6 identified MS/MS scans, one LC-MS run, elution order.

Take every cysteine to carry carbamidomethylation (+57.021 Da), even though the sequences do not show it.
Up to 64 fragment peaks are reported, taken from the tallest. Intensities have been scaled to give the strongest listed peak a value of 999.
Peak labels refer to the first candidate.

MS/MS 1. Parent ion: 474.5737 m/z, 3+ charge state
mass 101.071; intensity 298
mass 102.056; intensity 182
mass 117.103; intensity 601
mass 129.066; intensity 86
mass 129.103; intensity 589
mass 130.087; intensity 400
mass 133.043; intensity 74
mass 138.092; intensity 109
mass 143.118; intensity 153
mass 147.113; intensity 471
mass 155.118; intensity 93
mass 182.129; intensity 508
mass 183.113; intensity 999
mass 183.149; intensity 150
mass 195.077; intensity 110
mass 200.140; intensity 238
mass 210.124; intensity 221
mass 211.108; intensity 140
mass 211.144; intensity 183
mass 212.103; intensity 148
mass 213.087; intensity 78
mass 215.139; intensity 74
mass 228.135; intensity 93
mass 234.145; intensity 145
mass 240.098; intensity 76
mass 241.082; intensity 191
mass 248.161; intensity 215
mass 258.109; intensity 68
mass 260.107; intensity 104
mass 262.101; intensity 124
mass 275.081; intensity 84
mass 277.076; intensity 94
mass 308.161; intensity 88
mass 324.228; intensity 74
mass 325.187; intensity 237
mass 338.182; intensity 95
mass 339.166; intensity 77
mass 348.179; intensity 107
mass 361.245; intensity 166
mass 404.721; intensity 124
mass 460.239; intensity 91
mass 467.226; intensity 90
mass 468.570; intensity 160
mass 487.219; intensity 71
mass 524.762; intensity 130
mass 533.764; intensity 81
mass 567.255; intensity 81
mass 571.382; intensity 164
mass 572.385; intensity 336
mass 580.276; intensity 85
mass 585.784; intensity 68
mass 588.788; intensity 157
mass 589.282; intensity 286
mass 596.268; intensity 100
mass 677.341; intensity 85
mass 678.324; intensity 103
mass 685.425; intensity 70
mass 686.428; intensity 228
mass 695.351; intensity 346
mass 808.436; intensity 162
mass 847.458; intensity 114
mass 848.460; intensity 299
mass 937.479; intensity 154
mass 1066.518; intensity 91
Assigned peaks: a1 (101.071) | immonium E (102.056) | y1-H2O (129.103) | y1-NH3 (130.087) | y1 (147.113) | a2 (200.140) | b2-H2O (210.124) | b2-NH3 (211.108) | b2 (228.135) | y2 (234.145) | b3-H2O (338.182) | b3-NH3 (339.166) | y6++ (348.179) | y7++ (404.721) | y8-H2O++ (460.239) | b4-H2O (467.226) | parent-H2O+++ (468.570) | y9-H2O++ (524.762) | y9++ (533.764) | b10-H2O++ (585.784) | y10-H2O++ (588.788) | y10-NH3++ (589.282) | b5-H2O (596.268) | y6-H2O (677.341) | y6-NH3 (678.324) | y6 (695.351) | y7 (808.436) | y8 (937.479) | y9 (1066.518)
Top candidate: QVQEEISRMSSK
Conf.: 99%
Calculated mass: 1420.6980 Da
Error: +0.9 ppm
Matched intensity: 45%
Backbone bonds with an ion: 7 of 11
Residues the ladder does not order: Q1-V2, S7-S10

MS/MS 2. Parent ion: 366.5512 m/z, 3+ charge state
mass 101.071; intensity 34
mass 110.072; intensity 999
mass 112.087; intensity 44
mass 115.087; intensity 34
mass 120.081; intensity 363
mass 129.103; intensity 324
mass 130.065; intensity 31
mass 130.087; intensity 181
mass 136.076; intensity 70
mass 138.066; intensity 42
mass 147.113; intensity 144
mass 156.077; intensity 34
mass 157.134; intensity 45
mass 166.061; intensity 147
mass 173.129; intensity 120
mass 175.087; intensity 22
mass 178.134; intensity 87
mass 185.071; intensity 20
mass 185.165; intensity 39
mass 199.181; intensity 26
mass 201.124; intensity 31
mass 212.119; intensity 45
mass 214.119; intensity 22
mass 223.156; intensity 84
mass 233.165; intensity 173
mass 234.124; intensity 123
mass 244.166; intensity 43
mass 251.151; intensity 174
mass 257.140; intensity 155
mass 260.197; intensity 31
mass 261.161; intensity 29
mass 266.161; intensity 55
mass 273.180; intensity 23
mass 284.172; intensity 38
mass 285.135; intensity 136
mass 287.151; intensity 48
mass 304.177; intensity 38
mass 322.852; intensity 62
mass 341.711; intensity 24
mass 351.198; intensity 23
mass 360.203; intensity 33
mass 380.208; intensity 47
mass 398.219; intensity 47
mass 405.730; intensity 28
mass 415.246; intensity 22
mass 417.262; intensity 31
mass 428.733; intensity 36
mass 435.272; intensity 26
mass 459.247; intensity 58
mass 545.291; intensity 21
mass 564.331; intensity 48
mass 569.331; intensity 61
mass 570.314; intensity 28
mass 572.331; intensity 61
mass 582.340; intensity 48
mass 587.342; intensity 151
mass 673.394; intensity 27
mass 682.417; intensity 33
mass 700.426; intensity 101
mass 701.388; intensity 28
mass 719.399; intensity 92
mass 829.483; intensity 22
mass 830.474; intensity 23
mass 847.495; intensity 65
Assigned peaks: immonium H (110.072) | immonium R-NH3 (112.087) | immonium F (120.081) | y1-H2O (129.103) | y1-NH3 (130.087) | y1 (147.113) | a2 (223.156) | internal FI-CO (233.165) | b2 (251.151) | internal HF-CO (257.140) | internal FI (261.161) | y2-H2O (266.161) | y2 (284.172) | internal HF (285.135) | internal FR (304.177) | b3-H2O (380.208) | b3 (398.219) | internal IFR (417.262) | internal HFIF (545.291) | internal FIFR (564.331) | y4-H2O (569.331) | y4-NH3 (570.314) | y4 (587.342) | y5 (700.426) | y6-NH3 (830.474) | y6 (847.495)
Top candidate: LHFIFRHK
Conf.: 99%
Calculated mass: 1096.6294 Da
Error: +2.1 ppm
Matched intensity: 67%
Backbone bonds with an ion: 5 of 7
Residues the ladder does not order: L1-H2, F5-R6

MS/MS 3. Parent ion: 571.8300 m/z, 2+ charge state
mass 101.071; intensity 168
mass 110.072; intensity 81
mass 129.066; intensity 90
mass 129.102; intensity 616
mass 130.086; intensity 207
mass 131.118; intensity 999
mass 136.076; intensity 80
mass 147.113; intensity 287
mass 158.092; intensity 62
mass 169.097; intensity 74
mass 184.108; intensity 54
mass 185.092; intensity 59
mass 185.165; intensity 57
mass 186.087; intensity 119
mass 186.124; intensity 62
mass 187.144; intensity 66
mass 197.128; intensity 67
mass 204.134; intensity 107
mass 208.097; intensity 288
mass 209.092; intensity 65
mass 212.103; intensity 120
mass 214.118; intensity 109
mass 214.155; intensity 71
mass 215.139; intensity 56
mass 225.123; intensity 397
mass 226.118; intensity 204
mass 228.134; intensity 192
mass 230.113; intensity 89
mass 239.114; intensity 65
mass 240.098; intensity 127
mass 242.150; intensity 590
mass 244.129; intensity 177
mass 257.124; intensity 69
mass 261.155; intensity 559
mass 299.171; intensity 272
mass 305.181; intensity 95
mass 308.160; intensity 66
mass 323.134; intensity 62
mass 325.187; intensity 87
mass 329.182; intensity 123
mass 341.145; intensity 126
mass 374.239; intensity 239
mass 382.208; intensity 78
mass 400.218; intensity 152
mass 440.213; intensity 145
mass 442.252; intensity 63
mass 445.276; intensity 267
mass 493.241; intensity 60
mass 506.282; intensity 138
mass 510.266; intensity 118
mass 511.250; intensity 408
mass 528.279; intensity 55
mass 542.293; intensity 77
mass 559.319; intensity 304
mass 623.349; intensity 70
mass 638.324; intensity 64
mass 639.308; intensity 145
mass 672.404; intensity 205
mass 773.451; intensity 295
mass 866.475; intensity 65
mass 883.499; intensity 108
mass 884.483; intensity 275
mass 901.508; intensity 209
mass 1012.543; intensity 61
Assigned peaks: immonium Q (101.071) | y1-H2O (129.102) | y1-NH3 (130.086) | y1 (147.113) | internal NA-CO (158.092) | internal NA (186.087) | internal TL-CO (187.144) | internal TL-H2O (197.128) | internal QT-H2O (212.103) | a2 (214.155) | internal TL (215.139) | b2-NH3 (225.123) | internal LN (228.134) | internal QT (230.113) | b2 (242.150) | y2-NH3 (244.129) | internal QQ (257.124) | y2 (261.155) | internal LNA (299.171) | internal TLN (329.182) | y3 (374.239) | internal TLNA (400.218) | y8-H2O++ (442.252) | y4 (445.276) | y9-H2O++ (506.282) | y5-NH3 (542.293) | y5 (559.319) | y6 (672.404) | y7 (773.451) | y8-H2O (883.499) | y8-NH3 (884.483) | y8 (901.508) | y9-NH3 (1012.543)
Top candidate: LQQTLNALNK
Conf.: 99%
Calculated mass: 1141.6455 Da
Error: -0.1 ppm
Matched intensity: 62%
Backbone bonds with an ion: 8 of 9
Residues the ladder does not order: L1-Q2

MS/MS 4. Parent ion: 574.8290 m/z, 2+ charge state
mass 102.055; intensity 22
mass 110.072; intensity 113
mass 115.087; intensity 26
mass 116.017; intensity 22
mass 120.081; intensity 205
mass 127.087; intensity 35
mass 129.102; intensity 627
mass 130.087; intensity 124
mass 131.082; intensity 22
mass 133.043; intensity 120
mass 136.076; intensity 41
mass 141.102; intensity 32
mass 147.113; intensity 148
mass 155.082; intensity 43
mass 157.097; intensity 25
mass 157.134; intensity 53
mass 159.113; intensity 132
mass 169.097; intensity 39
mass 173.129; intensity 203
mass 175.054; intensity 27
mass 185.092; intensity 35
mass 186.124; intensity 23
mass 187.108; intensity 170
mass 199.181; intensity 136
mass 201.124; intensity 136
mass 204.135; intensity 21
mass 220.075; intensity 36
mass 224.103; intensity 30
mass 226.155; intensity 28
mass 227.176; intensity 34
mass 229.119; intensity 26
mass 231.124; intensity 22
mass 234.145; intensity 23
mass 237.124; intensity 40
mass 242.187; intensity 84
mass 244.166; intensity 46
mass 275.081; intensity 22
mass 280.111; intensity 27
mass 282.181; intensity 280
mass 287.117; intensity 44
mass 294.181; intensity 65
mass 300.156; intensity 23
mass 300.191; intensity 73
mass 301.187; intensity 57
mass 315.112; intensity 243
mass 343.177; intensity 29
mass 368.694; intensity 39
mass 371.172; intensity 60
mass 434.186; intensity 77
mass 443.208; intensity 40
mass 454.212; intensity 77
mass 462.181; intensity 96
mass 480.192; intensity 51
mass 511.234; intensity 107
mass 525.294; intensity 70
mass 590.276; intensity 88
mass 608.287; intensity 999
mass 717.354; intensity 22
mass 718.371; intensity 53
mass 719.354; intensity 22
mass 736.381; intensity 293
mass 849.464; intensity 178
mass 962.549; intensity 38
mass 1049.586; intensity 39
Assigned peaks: immonium F (120.081) | internal PG-CO (127.087) | y1-H2O (129.102) | y1-NH3 (130.087) | immonium C(cam) (133.043) | y1 (147.113) | internal PG (155.082) | a2 (159.113) | b2-H2O (169.097) | internal SI-CO (173.129) | b2 (187.108) | internal II-CO (199.181) | internal SI (201.124) | internal KP (226.155) | internal II (227.176) | internal IK (242.187) | b3-H2O (282.181) | y2 (294.181) | b3 (300.191) | internal PGC (315.112) | y6++ (368.694) | internal KPGC (443.208) | y3 (454.212) | internal PGCF (462.181) | y4 (511.234) | y9++ (525.294) | y5 (608.287) | y6-NH3 (719.354) | y6 (736.381) | y7 (849.464) | y8 (962.549) | y9 (1049.586)
Top candidate: VSIIKPGCFK
Conf.: 99%
Calculated mass: 1147.6424 Da
Error: +1.0 ppm
Matched intensity: 80%
Backbone bonds with an ion: 9 of 9
Residues the ladder does not order: none

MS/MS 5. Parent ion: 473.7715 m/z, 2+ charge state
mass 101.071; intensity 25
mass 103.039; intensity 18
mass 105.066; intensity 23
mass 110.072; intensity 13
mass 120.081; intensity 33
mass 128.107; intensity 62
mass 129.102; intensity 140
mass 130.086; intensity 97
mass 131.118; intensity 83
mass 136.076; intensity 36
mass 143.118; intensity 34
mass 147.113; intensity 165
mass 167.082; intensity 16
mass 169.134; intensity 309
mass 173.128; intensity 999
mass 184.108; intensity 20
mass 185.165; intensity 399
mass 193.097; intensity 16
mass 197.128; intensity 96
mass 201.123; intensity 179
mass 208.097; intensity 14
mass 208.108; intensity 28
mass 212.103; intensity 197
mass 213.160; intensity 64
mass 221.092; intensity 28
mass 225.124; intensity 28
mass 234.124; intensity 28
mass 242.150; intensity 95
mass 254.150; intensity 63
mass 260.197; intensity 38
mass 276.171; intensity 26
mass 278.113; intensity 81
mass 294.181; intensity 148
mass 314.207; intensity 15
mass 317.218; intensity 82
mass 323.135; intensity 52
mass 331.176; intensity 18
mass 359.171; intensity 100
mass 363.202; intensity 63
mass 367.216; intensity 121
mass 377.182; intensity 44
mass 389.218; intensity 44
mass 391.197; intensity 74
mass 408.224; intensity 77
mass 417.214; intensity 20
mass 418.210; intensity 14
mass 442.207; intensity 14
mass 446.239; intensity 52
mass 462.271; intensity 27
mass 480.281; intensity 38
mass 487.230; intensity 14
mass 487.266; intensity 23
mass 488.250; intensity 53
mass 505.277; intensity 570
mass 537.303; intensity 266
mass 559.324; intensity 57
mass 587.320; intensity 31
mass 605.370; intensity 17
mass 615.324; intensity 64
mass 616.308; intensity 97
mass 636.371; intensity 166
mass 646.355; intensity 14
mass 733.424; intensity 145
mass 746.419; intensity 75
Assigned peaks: immonium Q (101.071) | immonium F (120.081) | y1-H2O (129.102) | y1-NH3 (130.086) | y1 (147.113) | a2 (173.128) | internal PN-CO (184.108) | b2 (201.123) | internal PN (212.103) | internal LQ (242.150) | y2-H2O (276.171) | y2 (294.181) | b3 (314.207) | internal PNF (359.171) | y3-NH3 (391.197) | y3 (408.224) | internal QPNF (487.230) | y4-H2O (487.266) | y4-NH3 (488.250) | y4 (505.277) | y5-NH3 (616.308) | y6 (746.419)
Top candidate: SILQPNFK
Conf.: 99%
Calculated mass: 945.5284 Da
Error: +0.1 ppm
Matched intensity: 53%
Backbone bonds with an ion: 6 of 7
Residues the ladder does not order: S1-I2

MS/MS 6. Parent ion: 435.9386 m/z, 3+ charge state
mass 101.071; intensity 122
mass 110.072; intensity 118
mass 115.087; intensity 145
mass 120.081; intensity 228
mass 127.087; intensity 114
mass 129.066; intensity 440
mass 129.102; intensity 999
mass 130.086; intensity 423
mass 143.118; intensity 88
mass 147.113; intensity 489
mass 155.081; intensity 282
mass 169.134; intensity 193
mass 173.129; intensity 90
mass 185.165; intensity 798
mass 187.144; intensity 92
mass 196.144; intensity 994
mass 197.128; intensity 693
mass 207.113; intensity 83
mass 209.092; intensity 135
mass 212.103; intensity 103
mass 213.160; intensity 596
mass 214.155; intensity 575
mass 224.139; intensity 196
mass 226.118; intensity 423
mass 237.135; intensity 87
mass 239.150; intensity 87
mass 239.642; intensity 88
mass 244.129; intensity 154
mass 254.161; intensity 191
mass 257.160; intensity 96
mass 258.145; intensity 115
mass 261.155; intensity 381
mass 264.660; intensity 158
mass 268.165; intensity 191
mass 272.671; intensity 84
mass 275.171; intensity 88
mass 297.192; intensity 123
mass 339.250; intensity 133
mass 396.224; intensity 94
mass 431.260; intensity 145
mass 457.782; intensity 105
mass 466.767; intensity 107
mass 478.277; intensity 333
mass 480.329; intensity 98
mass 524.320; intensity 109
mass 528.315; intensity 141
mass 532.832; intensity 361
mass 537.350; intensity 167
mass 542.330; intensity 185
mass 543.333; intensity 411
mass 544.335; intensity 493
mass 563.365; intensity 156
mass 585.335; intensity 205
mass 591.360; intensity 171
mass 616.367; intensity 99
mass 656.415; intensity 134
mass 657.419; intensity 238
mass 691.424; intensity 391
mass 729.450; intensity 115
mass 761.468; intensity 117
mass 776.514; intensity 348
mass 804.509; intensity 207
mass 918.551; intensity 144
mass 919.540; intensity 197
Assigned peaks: a1 (101.071) | y1-H2O (129.102) | y1-NH3 (130.086) | y1 (147.113) | internal GPG (212.103) | a2 (214.155) | b2-H2O (224.139) | b4-H2O++ (239.150) | b4-NH3++ (239.642) | y2-NH3 (244.129) | y2 (261.155) | y5++ (264.660) | internal LGP (268.165) | y4 (431.260) | b9-H2O++ (457.782) | b4-NH3 (478.277) | internal IPRI (480.329) | y10-NH3++ (524.320) | y5 (528.315) | y10++ (532.832) | internal PRILG (537.350) | y6 (585.335) | b5-NH3 (591.360) | b7-NH3 (761.468)
Top candidate: QIPRILGPGLNK
Conf.: 99%
Calculated mass: 1304.7929 Da
Error: +0.9 ppm
Matched intensity: 38%
Backbone bonds with an ion: 6 of 11
Residues the ladder does not order: Q1-I2, P3-L6, G9-L10

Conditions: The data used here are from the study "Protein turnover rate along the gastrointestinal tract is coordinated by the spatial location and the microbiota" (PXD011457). The analysed material came from Mus musculus. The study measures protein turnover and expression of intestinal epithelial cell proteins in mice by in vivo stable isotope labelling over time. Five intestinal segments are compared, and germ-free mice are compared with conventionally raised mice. Recorded for this sample: fraction: SAX fraction pH 11. Proteins were digested with trypsin. Fragmentation by HCD.